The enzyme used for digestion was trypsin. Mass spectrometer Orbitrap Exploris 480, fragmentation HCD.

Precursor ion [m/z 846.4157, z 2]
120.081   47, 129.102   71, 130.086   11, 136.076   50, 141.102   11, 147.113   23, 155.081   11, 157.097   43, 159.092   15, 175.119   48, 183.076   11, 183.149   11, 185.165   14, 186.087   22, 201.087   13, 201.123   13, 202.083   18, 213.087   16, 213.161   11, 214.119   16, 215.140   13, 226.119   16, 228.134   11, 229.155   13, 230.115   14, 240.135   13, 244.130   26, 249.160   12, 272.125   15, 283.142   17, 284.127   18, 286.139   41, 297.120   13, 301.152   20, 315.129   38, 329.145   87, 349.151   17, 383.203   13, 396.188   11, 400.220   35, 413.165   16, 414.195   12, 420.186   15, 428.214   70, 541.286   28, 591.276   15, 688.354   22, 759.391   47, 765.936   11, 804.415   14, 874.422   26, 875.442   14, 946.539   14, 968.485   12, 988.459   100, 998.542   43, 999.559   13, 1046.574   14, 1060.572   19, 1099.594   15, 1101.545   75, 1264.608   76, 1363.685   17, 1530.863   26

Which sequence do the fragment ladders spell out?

Precursor record: m/z 846.4157 | charge 2+ | neutral mass 1690.817 Da.

For the y series, read from the C-terminus and start from water plus a proton (19.018):
y1 175.119: +156.101 = R
y(n) 541.286: +366.167 = a gap that this step does not resolve
y(n) 688.354: +147.068 = F
y(n) 759.391: +71.037 = A
y(n) 874.422: +115.031 = D
y(n) 988.459: +114.037 = N
y(n) 1101.545: +113.086 = L/I
y(n) 1264.608: +163.063 = Y
y(n) 1363.685: +99.077 = V
What is left from the last y ion to MH+: 328.14 = a gap that this step does not resolve

b ladder from the N-terminus, baseline proton = 1.007:
b(n) 157.097: +156.090 = a gap consistent with R, or G + V
b(n) 214.119: +57.022 = G
b(n) 329.145: +115.026 = D
b(n) 428.214: +99.069 = V
b(n) 591.276: +163.062 = Y

So far the sequence reads (156.090 Da)GDVYLNDAF(366.167 Da)R, with masses in place of the unread parts. L = Leu or Ile.

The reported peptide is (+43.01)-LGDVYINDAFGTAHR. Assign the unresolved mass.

(+43.01)-L accounts for the 156.090 gap (calc. 156.090).
GTAH accounts for the 366.167 gap (calc. 366.165).
Whole peptide: calculated 1690.806 Da, measured 1690.817.

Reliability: probable, 90%
Labelled peaks: y9 (988.459); b3 (329.145); y11 (1264.608); y10 (1101.545); a1 (129.102); b4 (428.214); imm Y (136.076); y1 (175.119); imm F (120.081); y7 (759.391); b1 (157.097); a4 (400.220); y5 (541.286); y8 (874.422); y6 (688.354); a3 (301.152); y12 (1363.685); b2 (214.119); internal GDV (272.125); b5 (591.276); internal GTA (230.115); internal INDA (414.195); internal IN (228.134)